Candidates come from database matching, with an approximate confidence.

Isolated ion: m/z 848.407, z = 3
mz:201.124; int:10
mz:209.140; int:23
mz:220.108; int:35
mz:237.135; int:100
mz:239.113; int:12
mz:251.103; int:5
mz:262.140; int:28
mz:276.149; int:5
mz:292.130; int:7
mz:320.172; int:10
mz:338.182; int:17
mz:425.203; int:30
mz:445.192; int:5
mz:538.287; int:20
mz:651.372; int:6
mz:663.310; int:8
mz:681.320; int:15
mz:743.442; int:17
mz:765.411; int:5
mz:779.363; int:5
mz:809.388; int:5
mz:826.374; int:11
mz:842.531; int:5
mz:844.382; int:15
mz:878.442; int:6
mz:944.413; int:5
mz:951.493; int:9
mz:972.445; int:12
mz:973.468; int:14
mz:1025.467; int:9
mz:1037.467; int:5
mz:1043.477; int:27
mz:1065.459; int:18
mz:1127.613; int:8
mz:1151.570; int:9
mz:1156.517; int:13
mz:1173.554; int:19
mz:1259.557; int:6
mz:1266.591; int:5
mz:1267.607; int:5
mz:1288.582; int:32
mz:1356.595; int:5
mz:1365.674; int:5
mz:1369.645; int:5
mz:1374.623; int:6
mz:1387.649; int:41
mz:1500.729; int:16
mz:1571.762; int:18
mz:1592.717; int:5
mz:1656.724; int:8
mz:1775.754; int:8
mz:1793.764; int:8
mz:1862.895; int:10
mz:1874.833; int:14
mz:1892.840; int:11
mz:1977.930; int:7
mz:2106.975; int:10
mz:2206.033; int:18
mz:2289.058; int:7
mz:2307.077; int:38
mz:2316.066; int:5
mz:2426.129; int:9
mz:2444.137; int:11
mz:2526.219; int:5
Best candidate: VHTVEDYQAIVDAEWNILYDK, carrying a sodium ion in place of a proton (+21.982 Da) at an undetermined site [0.90]
Species: Mus musculus
Neutral mass: 2542.199 Da
Marked peaks:
237.135	b2
1387.649	y11
2307.077	y19
1288.582	y10
425.203	y3
262.140	y2
1043.477	b9
209.140	a2
538.287	y4
1173.554	y9
1571.762	y13
2206.033	y18
338.182	b3
1500.729	y12
844.382	b7
681.320	b6
1874.833	b16-H2O
239.113	internal HT
972.445	b8
1892.840	b16
826.374	b7-H2O
2444.137	y20
1862.895	y15
320.172	b3-H2O
201.124	internal TV
2106.975	y17
951.493	y7
2426.129	y20-H2O
1025.467	b9-H2O
663.310	b6-H2O
1977.930	y16
2289.058	y19-H2O
292.130	internal YQ
651.372	y5
1369.645	y11-H2O
445.192	internal TVED
1592.717	b14
765.411	y6

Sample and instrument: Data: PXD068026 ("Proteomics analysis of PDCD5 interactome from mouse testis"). The biological material was derived from Mus musculus. Sample conditions: material: testis; genotype: wild type; extract: PDCD5 immunoprecipitate. Digested with trypsin. Instrument used: Q Exactive Plus. The peak lists were processed by MaxQuant, which moves fragments of known charge to their 1+ m/z.